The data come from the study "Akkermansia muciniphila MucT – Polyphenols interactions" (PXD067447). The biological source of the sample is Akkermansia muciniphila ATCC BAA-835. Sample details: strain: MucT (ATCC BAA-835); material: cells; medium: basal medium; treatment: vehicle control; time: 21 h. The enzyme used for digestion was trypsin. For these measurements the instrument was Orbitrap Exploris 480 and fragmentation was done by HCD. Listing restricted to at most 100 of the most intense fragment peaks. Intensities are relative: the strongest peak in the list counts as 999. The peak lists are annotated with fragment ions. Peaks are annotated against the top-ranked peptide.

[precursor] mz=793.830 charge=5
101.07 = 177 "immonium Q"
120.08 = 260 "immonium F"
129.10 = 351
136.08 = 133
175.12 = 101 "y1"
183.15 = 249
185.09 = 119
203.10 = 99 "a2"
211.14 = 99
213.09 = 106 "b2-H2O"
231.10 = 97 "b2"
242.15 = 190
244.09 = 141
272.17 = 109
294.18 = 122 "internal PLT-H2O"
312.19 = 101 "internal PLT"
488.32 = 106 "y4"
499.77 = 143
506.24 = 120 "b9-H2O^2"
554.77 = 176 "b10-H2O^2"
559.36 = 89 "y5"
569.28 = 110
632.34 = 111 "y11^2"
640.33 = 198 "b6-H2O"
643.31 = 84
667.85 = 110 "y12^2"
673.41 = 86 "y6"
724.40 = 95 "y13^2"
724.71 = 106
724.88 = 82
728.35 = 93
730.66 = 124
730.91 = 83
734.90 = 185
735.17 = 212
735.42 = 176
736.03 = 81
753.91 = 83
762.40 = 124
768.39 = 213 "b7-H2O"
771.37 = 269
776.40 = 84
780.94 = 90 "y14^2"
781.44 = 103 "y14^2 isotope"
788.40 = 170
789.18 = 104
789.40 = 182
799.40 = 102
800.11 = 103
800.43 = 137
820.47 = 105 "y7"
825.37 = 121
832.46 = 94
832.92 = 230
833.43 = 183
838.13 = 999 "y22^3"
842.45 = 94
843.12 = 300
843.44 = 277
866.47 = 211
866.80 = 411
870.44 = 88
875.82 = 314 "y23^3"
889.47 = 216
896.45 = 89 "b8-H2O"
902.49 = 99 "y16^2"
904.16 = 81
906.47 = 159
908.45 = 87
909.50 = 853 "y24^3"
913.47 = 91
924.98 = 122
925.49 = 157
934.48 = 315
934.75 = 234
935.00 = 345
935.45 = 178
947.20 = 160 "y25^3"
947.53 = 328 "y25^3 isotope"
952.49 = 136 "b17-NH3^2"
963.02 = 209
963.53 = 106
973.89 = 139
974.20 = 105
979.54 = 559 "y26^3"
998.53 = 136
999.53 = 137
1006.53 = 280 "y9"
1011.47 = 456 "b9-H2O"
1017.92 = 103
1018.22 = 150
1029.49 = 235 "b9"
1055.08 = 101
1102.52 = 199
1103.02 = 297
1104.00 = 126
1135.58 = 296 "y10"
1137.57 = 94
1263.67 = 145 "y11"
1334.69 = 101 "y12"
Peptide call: ETADKLQQDPLTLPVRDQLQDLLAKEGEFNASLLR [near certain]
Modifications: none
Elemental formula: C173H286N48O58
Explained intensity: 43%
Bonds covered: 18 of 34
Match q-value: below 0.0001
Species: Akkermansia muciniphila
Order taken from the database: E1-T2, A3-D9, P14-L19, Q20-D21, G27-E28, S32-L34